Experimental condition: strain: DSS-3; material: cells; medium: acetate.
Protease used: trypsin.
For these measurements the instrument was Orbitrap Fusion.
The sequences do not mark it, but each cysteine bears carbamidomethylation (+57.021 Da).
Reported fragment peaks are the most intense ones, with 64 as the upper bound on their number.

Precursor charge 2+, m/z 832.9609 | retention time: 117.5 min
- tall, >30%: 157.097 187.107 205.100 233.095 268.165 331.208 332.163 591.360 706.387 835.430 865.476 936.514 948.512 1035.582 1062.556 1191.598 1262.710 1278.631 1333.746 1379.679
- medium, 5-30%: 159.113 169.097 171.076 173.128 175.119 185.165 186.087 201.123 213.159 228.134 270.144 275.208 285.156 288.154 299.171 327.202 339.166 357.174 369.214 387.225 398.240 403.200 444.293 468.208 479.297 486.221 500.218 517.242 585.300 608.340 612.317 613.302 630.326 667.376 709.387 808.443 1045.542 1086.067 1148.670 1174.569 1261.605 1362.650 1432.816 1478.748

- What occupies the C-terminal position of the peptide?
  Residue: lysine (K).

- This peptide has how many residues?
  16 residues long.

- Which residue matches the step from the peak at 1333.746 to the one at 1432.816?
  gap=99.070; residue=valine (V); residue mass=99.068

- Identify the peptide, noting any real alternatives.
  TMVANLVAGVTEGFKK, probable

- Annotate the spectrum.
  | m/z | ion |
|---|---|
| 233.095 | b2+ |
| 936.514 | y9+ |
| 1035.582 | y10+ |
| 205.100 | a2+ |
| 865.476 | y8+ |
| 332.163 | b3+ |
| 1333.746 | y13+ |
| 1262.710 | y12+ |
| 157.097 | int. GV |
| 479.297 | y4+ |
| 1148.670 | y11+ |
| 709.387 | y6+ |
| 630.326 | b6+ |
| 201.123 | int. VT |
| 285.156 | int. VAN |
| 613.302 | b6-NH3+ |
| 500.218 | b5-NH3+ |
| 1432.816 | y14+ |
| 299.171 | int. ANL |
| 275.208 | y2+ |
| 398.240 | int. VANL |
| 403.200 | b4+ |
| 228.134 | int. NL |
| 612.317 | b6-H2O+ |
| 213.159 | int. LV |
| 186.087 | int. AN |
| 608.340 | y5+ |
| 517.242 | b5+ |
| 185.165 | int. LV-CO |
| 173.128 | int. VT-CO |
| 327.202 | int. NLV |
| 667.376 | y13++ |
Likely also present: VSVTSENLEDFLGVR, charge 2, m/z 832.93; its peaks: y1+ 175.119, b2+ 187.107, y3+ 331.208, b4+ 387.225, y4+ 444.293, y5+ 591.360, y6+ 706.387, y7+ 835.430, y8+ 948.512, y9+ 1062.556, y10+ 1191.598, y11+ 1278.631, y12+ 1379.679, y13+ 1478.748